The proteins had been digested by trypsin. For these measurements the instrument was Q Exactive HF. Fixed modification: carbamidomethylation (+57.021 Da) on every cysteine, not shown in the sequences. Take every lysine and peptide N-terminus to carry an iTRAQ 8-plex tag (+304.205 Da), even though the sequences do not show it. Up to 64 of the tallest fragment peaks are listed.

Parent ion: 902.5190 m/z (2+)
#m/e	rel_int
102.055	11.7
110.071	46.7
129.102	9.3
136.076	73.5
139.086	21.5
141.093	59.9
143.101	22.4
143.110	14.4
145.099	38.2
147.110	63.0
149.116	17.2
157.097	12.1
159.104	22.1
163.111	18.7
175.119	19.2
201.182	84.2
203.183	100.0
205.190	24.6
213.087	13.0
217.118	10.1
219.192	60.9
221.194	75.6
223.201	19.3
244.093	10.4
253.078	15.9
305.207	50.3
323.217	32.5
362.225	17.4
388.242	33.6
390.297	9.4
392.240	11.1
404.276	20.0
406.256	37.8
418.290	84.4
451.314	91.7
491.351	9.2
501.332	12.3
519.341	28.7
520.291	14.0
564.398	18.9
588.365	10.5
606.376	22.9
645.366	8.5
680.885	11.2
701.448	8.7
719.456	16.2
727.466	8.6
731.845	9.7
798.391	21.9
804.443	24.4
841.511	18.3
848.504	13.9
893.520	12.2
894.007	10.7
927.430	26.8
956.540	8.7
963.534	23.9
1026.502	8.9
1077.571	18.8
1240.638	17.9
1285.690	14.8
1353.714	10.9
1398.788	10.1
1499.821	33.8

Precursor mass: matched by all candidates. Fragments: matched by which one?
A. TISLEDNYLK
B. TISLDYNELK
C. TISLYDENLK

A: TISLEDNYLK.

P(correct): 99%
Peaks accounted for:
- y1 +K, 451.314
- y2 +L, 564.398
- y3 +Y, 727.466
- y4 +N, 841.511
- y5 +D, 956.540
- y8 +SLE, 1285.690
- y9 +I, 1398.788
- b1 +T, 406.256
- b2 +I, 519.341
- b3 +S, 606.376
- b4 +L, 719.456
- b5 +E, 848.504
- b6 +D, 963.534
- b7 +N, 1077.571
- b8 +Y, 1240.638
- b9 +L, 1353.714
- b2-H2O, 501.332
- b3-H2O, 588.365
- b4-H2O, 701.448
- a2, 491.351
- parent-H2O++, 893.520
- parent-NH3++, 894.007
- imm E, 102.055
- imm Y, 136.076